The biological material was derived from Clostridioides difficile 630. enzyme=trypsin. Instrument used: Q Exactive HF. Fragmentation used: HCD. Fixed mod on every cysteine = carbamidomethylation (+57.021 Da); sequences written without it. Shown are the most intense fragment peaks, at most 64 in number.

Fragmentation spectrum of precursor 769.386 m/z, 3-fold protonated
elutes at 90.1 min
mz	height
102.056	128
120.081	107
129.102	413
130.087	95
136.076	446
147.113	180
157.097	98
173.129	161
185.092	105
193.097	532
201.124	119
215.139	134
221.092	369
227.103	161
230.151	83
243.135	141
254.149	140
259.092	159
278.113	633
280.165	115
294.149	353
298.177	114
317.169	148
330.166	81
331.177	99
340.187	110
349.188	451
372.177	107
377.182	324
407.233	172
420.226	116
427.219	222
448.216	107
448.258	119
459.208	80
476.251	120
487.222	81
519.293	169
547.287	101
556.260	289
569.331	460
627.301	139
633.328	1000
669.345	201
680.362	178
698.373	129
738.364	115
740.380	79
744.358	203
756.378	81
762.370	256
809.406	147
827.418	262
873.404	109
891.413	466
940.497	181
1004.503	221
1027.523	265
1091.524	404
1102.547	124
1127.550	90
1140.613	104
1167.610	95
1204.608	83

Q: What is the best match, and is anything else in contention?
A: GYGVVAPSLEELSLEEPEIM[+15.9949]K
Match confidence: confident

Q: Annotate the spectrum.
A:
mz,ion
633.328,y5
278.113,b3
193.097,a2
891.413,y7
569.331,y5-CH4SO
349.188,a4
136.076,Imm-Y
129.102,y1-H2O
1091.524,y9
221.092,b2
294.149,y2
377.182,b4
556.260,internal-PSLEE
827.418,y7-CH4SO
762.370,y6
427.219,internal-PSLE
1004.503,y8
744.358,y6-H2O
669.345,internal-PSLEEL
940.497,y8-CH4SO
147.113,y1
407.233,y3
519.293,a6
227.103,internal-EP
173.129,internal-SL-CO
259.092,internal-EE
317.169,y5++
243.135,internal-LE
215.139,internal-LE-CO
698.373,y6-CH4SO
102.056,Imm-E
1102.547,b11
476.251,b5
448.258,a5
201.124,internal-SL
280.165,internal-PSL-H2O
298.177,internal-PSL
340.187,internal-PEI
873.404,y7-H2O
372.177,internal-LEE
185.092,internal-PS
1140.613,y10-CH4SO
547.287,b6
157.097,internal-GV
130.087,y1-NH3
1204.608,y10
230.151,y2-CH4SO
487.222,internal-PEIM[+15.9949]
330.166,internal-SLE
459.208,internal-SLEE

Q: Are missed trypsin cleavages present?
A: Count: 0.

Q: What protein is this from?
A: Stage IV sporulation protein A (spoIVA, Q182W3), residues 363 to 383.

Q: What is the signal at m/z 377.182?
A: At m/z 377.182 the ion is b4, which denotes the first 4 residues (GYGV), charge 1+.